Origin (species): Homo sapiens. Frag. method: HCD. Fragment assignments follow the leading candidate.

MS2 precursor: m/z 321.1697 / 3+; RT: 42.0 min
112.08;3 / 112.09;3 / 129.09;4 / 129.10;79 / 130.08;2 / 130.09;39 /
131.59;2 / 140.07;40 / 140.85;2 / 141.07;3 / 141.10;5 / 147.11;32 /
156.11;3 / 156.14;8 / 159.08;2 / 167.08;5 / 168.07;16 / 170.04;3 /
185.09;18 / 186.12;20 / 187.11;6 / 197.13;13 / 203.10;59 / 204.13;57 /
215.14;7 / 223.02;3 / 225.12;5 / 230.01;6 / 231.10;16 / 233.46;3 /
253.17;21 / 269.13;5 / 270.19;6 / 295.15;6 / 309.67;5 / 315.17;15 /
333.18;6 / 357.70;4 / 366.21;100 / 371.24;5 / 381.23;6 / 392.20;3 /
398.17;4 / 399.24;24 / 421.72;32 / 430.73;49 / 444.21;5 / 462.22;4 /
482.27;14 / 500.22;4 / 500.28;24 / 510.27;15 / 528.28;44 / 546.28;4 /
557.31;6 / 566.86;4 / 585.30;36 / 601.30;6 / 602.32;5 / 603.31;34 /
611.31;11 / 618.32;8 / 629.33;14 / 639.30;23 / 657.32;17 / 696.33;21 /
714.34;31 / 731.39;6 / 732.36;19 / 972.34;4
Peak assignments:
147.11  y1 +K
204.13  y2 +G
333.18  y3 +E
462.22  y4 +E
618.32  y5 +R
309.67  y5++
366.21  y6++ +L
430.73  y7++ +E
231.10  b2 +TE
500.28  b4 +LR
629.33  b5 +E
315.17  b5++
129.10  y1-H2O
130.09  y1-NH3
186.12  y2-H2O
187.11  y2-NH3
444.21  y4-H2O
601.30  y5-NH3
357.70  y6-NH3++
421.72  y7-H2O++
482.27  b4-H2O
611.31  b5-H2O
203.10  a2
270.19  internal LR
381.23  internal ELR-H2O
399.24  internal ELR
528.28  internal ELRE
112.09  imm R-NH3
Peptide matches:
1) TELREEGK, probability 99%
Modified residues: none
Molecular formula: C39H68N12O16
Theoretical neutral mass: 960.4876 Da
Precursor mass error: -0.4 ppm
Bonds covered: 7 of 7
From protein: E3 ubiquitin-protein ligase TRIM69 (TRIM69, Q86WT6)
Location: 223-230
Taxon: Homo sapiens
Measured neutral mass: 960.487 Da
Order not shown by the fragments: none